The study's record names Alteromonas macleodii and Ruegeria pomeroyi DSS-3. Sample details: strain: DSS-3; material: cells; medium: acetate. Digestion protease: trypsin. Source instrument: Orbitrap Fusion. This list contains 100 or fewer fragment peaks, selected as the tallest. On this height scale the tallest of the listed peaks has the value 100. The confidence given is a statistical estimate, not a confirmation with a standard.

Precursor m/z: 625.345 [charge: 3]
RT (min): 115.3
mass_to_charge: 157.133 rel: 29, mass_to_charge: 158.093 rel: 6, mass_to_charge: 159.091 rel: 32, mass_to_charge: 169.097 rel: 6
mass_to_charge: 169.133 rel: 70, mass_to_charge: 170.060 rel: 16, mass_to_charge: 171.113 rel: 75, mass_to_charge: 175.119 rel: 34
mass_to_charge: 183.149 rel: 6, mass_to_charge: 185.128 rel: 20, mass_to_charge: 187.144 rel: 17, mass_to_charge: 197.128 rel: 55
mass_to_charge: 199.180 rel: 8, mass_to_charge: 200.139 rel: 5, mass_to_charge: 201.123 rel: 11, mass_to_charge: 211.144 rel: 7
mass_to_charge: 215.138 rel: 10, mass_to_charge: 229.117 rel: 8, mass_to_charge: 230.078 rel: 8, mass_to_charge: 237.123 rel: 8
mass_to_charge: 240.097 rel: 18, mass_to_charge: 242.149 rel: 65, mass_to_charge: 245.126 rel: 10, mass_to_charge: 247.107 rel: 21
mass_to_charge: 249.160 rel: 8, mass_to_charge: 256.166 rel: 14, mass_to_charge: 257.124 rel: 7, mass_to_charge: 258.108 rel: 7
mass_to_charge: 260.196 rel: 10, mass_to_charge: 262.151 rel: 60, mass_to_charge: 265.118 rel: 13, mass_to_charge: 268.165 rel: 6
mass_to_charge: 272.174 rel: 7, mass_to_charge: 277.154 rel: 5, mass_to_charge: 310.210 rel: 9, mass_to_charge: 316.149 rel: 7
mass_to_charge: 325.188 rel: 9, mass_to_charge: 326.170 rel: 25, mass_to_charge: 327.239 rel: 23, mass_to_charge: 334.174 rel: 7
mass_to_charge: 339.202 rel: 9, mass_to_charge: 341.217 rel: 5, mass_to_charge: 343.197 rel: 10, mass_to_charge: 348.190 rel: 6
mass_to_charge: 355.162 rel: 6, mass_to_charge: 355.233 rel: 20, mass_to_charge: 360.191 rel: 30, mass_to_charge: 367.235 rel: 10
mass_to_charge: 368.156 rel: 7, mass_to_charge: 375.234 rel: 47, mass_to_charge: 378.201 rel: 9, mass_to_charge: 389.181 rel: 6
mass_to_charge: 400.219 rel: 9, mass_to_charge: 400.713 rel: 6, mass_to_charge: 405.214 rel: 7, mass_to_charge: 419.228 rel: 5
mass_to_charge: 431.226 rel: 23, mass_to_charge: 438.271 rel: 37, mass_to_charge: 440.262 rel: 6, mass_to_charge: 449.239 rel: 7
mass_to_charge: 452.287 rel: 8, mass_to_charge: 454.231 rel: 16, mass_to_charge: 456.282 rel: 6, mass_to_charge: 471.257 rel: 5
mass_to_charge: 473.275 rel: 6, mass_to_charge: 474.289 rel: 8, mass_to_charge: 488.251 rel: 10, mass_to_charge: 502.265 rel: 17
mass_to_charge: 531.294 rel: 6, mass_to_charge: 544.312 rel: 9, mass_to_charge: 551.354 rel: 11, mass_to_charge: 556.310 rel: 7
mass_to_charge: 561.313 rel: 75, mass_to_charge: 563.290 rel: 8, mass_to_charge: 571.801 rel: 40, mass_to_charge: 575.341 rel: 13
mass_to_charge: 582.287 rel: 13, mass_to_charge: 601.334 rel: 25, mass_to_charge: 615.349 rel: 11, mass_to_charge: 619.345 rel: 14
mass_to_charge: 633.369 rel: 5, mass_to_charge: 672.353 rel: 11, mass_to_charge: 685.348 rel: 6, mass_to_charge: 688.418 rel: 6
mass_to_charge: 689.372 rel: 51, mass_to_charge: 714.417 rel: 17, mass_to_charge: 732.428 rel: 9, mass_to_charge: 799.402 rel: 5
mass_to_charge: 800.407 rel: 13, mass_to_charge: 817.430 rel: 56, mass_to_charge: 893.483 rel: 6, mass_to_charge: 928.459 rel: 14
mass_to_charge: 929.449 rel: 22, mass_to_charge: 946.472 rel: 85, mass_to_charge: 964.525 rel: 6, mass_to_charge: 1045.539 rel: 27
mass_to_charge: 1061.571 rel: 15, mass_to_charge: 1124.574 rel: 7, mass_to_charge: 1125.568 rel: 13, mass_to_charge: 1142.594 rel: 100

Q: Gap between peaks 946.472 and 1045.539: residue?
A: That is a gap of 99.067, so it matches valine (V) (residue mass 99.068).

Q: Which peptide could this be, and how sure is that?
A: VAAIYTLPVEQQWISR [very high]

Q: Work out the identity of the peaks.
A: 157.133 = int(AI-CO), 158.093 = y(1)-NH3, 159.091 = immonium W, 169.133 = int(PV-CO), 171.113 = b(2), 175.119 = y(1), 183.149 = int(LP-CO), 185.128 = int(AI), 187.144 = int(TL-CO), 197.128 = int(PV), 201.123 = int(IS), 211.144 = int(LP), 215.138 = int(TL), 229.117 = int(VE), 237.123 = int(YT-CO), 240.097 = int(EQ-H2O), 242.149 = b(3), 245.126 = y(2)-NH3, 247.107 = int(YT-H2O), 249.160 = int(IY-CO), 256.166 = int(AAI), 257.124 = int(QQ), 258.108 = int(EQ), 262.151 = y(2), 265.118 = int(YT), 277.154 = int(IY), 310.210 = int(LPV), 326.170 = int(PVE), 327.239 = a(4), 348.190 = int(AIY), 355.233 = b(4), 360.191 = int(IYT-H2O), 375.234 = y(3), 378.201 = int(IYT), 419.228 = int(AAIY), 449.239 = int(AIYT), 454.231 = int(PVEQ), 561.313 = y(4), 563.290 = y(9)-NH3²⁺, 571.801 = y(9)²⁺, 582.287 = int(PVEQQ), 601.334 = b(6)-H2O, 619.345 = b(6), 689.372 = y(5), 714.417 = b(7)-H2O, 732.428 = b(7), 800.407 = y(6)-NH3, 817.430 = y(6), 928.459 = y(7)-H2O, 929.449 = y(7)-NH3, 946.472 = y(7), 1045.539 = y(8), 1124.574 = y(9)-H2O, 1125.568 = y(9)-NH3, 1142.594 = y(9)
Further peaks fit a co-eluting peptide: VADNITAMSDGNLTVDLK/3 at m/z 626.32, with 260.196 = y(2), 474.289 = y(4), 575.341 = y(5), 685.348 = b(7), 688.418 = y(6)